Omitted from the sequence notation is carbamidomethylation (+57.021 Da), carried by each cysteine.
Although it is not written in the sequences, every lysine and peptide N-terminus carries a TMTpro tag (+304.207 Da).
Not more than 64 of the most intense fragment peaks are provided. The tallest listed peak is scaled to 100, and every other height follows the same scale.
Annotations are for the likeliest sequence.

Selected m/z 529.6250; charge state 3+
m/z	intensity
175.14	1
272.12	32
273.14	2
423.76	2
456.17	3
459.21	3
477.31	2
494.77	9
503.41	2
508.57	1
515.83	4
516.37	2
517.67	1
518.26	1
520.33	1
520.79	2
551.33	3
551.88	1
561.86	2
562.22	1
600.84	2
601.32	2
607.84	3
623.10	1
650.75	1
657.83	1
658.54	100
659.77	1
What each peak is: y2 +PR at 272.12, b4(2+) at 423.76, b5(2+) +A at 459.21, b6(2+) +I at 515.83, b7(2+) +A at 551.33, b8(2+) +V at 600.84, b9(2+) +D at 658.54
Suggested sequence: FQHEAIAVDPR, confident, 99%
PTMs: only the fixed ones | Formula: C65[13C]7H112N18[15N]2O20 | Theoretical neutral mass: 1585.8537 Da | Explained intensity: 78% | Backbone bonds with an ion: 6 of 10 | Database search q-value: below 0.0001 | Source protein: Secreted protein (KY5_6254c, A0A291QI61) | Residues: 205-215 | Organism: Streptomyces formicae | Observed mass: 1585.853 Da | Order taken from the database: F1-E4, P10-R11

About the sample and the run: Source species: Streptomyces formicae. Sample details: material: whole-cell biomass; medium: SFM agar; time: 5 days growth. The proteins underwent trypsin digestion. Spectra were recorded on Orbitrap Eclipse using CID fragmentation. MS2 resolution: low (0.5 m/z tolerance).